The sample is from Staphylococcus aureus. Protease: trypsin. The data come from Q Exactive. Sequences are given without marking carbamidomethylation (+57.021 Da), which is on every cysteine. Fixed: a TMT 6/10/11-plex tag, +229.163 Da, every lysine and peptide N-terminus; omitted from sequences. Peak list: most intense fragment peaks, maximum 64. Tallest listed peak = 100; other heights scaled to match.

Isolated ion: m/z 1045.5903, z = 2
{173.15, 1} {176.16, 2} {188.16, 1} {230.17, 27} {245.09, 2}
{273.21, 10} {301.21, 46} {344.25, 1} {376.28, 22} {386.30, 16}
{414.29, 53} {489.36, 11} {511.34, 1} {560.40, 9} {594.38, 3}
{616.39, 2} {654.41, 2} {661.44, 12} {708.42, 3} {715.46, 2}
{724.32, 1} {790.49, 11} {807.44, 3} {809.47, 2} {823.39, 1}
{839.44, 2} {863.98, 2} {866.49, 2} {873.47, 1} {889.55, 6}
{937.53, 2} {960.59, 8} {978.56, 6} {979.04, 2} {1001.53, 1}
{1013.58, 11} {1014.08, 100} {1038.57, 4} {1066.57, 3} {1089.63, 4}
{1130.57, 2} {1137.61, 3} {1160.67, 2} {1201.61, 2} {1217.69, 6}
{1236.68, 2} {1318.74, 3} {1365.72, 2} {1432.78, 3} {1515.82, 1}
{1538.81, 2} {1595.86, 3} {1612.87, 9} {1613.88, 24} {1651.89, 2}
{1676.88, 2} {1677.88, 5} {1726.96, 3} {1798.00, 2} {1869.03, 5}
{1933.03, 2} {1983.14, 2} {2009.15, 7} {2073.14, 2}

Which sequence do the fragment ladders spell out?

The precursor appears at m/z 1045.5903 with charge 2+; its neutral mass is 2089.166 Da.

y ions read from the C-terminal end; the starting point is water plus a proton (19.018):
y1 376.28: +357.26 = K(+229.16)
y2 489.36: +113.08 = L/I
y3 560.40: +71.04 = A
y4 661.44: +101.04 = T
y5 790.49: +129.05 = E
y6 889.55: +99.06 = V
y7 960.59: +71.04 = A
y8 1089.63: +129.04 = E
y9 1160.67: +71.04 = A
y10 1217.69: +57.02 = G
y11 1318.74: +101.05 = T
y12 1432.78: +114.04 = N
y14 1676.88: +244.10 = a gap that may be M(+15.99) + P (this step gives no order)
Step from the last y ion to MH+: 413.29 = a gap that may be A + L/I, after taking off the terminal +229.16 (this step gives no order)

b-ion ladder, read starting at the N-terminus, from a single proton (1.007):
b1 301.21: +300.20 = A with the terminal +229.16
b2 414.29: +113.08 = L/I
b3 511.34: +97.05 = P
b(n) 873.47: +362.13 = residues left unassigned
b(n) 1001.53: +128.06 = a gap that may be Q, or A + G (this step gives no order)
b(n) 1130.57: +129.04 = E
b(n) 1201.61: +71.04 = A

From b 511.34, y 1432.78 and the neutral mass: 147.06 = M(+15.99)

The matched peptide reads ALPM[+15.9949]NTGAEAVETALK and has a calculated mass of 2089.149 Da. The ladders do not distinguish L from I.

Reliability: 0.90
Marked peaks:
230.17,cleaved tag
245.09,internal-PM[+15.9949]
273.21,a1
301.21,b1
376.28,y1
386.30,a2
414.29,b2
489.36,y2
511.34,b3
560.40,y3
594.38,b4-CH4SO
661.44,y4
708.42,b5-CH4SO
790.49,y5
809.47,b6-CH4SO
866.49,b7-CH4SO
873.47,b6
889.55,y6
937.53,b8-CH4SO
960.59,y7
1001.53,b8
1013.58,p-CH4SO++
1066.57,b9-CH4SO
1089.63,y8
1130.57,b9
1137.61,b10-CH4SO
1160.67,y9
1201.61,b10
1217.69,y10
1236.68,b11-CH4SO
1318.74,y11
1365.72,b12-CH4SO
1432.78,y12
1515.82,y13-CH4SO
1612.87,y14-CH4SO
1676.88,y14